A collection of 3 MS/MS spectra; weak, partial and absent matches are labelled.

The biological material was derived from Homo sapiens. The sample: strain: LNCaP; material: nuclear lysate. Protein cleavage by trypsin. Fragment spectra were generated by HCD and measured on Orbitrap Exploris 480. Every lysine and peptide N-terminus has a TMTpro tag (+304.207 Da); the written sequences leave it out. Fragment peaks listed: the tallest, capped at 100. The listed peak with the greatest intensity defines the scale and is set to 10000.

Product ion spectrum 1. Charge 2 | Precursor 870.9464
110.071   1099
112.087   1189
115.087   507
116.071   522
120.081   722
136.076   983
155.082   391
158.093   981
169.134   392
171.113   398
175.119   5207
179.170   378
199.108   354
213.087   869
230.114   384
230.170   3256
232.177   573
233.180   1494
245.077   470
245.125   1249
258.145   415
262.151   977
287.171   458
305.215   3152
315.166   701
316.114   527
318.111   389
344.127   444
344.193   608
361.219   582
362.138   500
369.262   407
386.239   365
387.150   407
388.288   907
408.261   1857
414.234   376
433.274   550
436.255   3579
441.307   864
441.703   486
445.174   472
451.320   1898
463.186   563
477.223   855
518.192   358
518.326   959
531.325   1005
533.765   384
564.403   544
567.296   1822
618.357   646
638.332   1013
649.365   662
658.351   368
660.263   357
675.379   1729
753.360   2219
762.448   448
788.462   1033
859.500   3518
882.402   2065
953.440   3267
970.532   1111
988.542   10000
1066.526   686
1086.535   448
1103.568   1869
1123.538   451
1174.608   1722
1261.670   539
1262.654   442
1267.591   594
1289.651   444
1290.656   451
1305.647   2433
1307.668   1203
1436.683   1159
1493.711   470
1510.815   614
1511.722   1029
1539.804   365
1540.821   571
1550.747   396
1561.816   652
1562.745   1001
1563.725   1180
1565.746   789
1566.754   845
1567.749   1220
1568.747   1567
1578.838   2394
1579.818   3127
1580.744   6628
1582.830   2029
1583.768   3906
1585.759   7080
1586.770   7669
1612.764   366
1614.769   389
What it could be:
  MMADEALGSGLVSR: 99%
PTMs: only the fixed ones | Chemical formula: C66[13C]7H126N18[15N]2O24S2 | Calculated monoisotopic mass: 1739.8871 Da | Cleavages seen: 13 of 13
Fragment annotation: 112.087: imm. R-NH3; 158.093: y(1)-NH3; 171.113: internal LG; 175.119: y(1); 245.077: internal DE; 245.125: y(2)-NH3; 258.145: internal LGS; 262.151: y(2); 305.215: cleaved tag; 315.166: internal LGSG; 316.114: internal ADE; 318.111: internal MAD; 344.193: y(3)-NH3; 361.219: y(3); 387.150: internal ADEA; 408.261: a(1); 436.255: b(1); 531.325: y(5); 567.296: b(2); 618.357: y(6); 638.332: b(3); 658.351: y(7)-NH3; 675.379: y(7); 753.360: b(4); 788.462: y(8); 859.500: y(9); 882.402: b(5); 953.440: b(6); 970.532: y(10)-H2O; 988.542: y(10); 1066.526: b(7); 1086.535: y(11)-NH3; 1103.568: y(11); 1123.538: b(8); 1174.608: y(12); 1267.591: b(10); 1305.647: y(13)

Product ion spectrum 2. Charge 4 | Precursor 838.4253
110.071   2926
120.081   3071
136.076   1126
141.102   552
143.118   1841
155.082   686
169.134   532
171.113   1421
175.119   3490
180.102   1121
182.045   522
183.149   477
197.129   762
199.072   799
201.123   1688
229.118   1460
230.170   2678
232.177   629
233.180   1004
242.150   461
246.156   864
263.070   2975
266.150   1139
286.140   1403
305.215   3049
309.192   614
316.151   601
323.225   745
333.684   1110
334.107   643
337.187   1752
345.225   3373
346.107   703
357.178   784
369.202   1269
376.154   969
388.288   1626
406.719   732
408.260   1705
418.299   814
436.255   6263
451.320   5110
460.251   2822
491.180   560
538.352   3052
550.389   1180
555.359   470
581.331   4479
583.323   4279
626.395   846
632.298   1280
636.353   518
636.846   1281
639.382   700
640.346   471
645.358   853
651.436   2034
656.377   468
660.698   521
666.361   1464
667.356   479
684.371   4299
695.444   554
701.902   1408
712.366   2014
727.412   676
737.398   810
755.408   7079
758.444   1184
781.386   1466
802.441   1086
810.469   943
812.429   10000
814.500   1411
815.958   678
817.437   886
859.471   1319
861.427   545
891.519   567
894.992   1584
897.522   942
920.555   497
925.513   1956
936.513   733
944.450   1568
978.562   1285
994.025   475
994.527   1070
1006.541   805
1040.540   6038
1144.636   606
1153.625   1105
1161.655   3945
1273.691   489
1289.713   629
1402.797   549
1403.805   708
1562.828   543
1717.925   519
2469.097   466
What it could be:
  MFTAGIDLM[+15.9949]DM[+15.9949]ASDILQPKGDDVAR: 99%
PTMs: oxidation on M9 and oxidation on M11 | Chemical formula: C131[13C]14H238N32[15N]4O47S3 | Calculated monoisotopic mass: 3349.6853 Da | Cleavages seen: 20 of 24
Fragment annotation: 120.081: imm. F; 143.118: internal GI-CO; 171.113: internal GI; 175.119: y(1); 201.123: internal ID-CO; 229.118: internal ID; 242.150: internal LQ; 246.156: y(2); 263.070: internal M[+15.9949]D; 286.140: internal GID; 305.215: cleaved tag; 316.151: internal SDI; 334.107: internal DM[+15.9949]A; 345.225: y(3); 357.178: internal AGID; 376.154: internal DLM[+15.9949]; 408.260: a(1); 436.255: b(1); 460.251: y(4); 491.180: internal DLM[+15.9949]D; 581.331: y(8)(2+); 583.323: b(2); 632.298: y(6); 636.353: y(9)-H2O(2+); 636.846: y(9)-NH3(2+); 645.358: y(9)(2+); 656.377: a(3); 666.361: b(3)-H2O; 684.371: b(3); 701.902: y(10)(2+); 727.412: a(4); 737.398: b(4)-H2O; 755.408: b(4); 758.444: y(11)(2+); 812.429: b(5); 815.958: y(12)(2+); 817.437: internal PKGDD; 859.471: y(13)(2+); 894.992: y(14)(2+); 897.522: a(6); 925.513: b(6); 1040.540: b(7); 1144.636: y(8)-NH3; 1153.625: b(8); 1161.655: y(8); 1289.713: y(9); 1402.797: y(10); 1403.805: y(10) isotope; 1717.925: y(13)

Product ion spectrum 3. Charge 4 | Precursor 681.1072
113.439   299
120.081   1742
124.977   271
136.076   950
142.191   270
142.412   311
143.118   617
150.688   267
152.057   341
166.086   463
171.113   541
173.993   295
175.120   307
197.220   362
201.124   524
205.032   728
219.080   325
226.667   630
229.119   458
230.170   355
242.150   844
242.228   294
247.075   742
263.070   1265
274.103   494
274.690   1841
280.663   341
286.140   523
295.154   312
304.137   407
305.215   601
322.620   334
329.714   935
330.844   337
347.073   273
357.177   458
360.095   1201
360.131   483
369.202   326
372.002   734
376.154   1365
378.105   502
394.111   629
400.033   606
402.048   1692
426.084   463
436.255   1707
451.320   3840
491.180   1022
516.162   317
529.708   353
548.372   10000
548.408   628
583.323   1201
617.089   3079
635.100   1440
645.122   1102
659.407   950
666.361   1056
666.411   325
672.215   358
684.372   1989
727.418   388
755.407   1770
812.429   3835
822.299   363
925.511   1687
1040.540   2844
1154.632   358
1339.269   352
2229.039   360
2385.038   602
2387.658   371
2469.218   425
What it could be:
  MFTAGIDLMDM[+15.9949]ASDILQPK: 50%
  MFTAGIDLM[+15.9949]DMASDILQPK: 50%
Same sequence; the site is what is uncertain.
Fragment annotation under the best match: 120.081: imm. F; 143.118: internal GI-CO; 171.113: internal GI; 201.124: internal ID-CO; 219.080: internal M[+15.9949]A; 229.119: internal ID; 242.150: internal LQ; 247.075: internal MD; 263.070: internal DM[+15.9949]; 274.103: internal ASD; 274.690: y(2)(2+); 286.140: internal GID; 305.215: cleaved tag; 357.177: internal AGID; 394.111: internal MDM[+15.9949]; 436.255: b(1); 451.320: y(1); 548.372: y(2); 583.323: b(2); 659.407: y(3)-NH3; 666.361: b(3)-H2O; 684.372: b(3); 755.407: b(4); 812.429: b(5); 925.511: b(6); 1040.540: b(7)